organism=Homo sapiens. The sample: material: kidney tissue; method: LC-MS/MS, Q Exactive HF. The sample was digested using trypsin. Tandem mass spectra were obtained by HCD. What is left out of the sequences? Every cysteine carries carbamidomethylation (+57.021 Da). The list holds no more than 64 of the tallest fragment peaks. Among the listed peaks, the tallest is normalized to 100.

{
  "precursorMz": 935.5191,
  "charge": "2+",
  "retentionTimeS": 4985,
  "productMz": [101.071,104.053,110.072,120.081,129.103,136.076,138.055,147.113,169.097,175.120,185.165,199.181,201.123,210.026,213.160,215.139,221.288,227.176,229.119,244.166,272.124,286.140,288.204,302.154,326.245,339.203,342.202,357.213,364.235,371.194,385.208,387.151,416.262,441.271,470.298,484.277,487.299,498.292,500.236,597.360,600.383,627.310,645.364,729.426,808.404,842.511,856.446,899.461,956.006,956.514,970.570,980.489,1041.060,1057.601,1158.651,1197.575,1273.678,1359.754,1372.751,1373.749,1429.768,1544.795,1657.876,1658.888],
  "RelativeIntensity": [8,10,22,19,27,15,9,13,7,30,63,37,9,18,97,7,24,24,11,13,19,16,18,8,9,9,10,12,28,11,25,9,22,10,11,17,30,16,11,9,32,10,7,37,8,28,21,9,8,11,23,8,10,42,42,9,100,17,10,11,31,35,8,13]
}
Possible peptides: {"VLLDGVDTSQLELAQLR": "99%"}
Molecular formula: C81H140N22O28; Calculated monoisotopic mass: 1869.0207 Da; Intensity explained: 72%; Protein match: ATP-binding cassette sub-family C member 10 (ABCC10, Q5T3U5); Position in protein: 1304-1320; Taxon: Homo sapiens
Matched peaks:
1273.678 → y11+
213.160 → b2+
185.165 → a2+
1158.651 → y10+
1057.601 → y9+
729.426 → y6+
199.181 → int LL-CO
1544.795 → y14+
600.383 → y5+
1429.768 → y13+
175.120 → y1+
487.299 → y4+
842.511 → y7+
385.208 → int LDGV
227.176 → int LL
970.570 → y8+
416.262 → y3+
272.124 → int DGV
288.204 → y2+
484.277 → int QLEL
286.140 → int LDG
498.292 → b5+
1658.888 → y15+ iso1
1373.749 → y12+ iso1
371.194 → int QLE
229.119 → int LD
470.298 → a5+
1372.751 → y12+
441.271 → b4+
342.202 → int LLD
201.123 → int LD-CO
597.360 → b6+
387.151 → int DGVD
326.245 → b3+
101.071 → Q immonium
1657.876 → y15+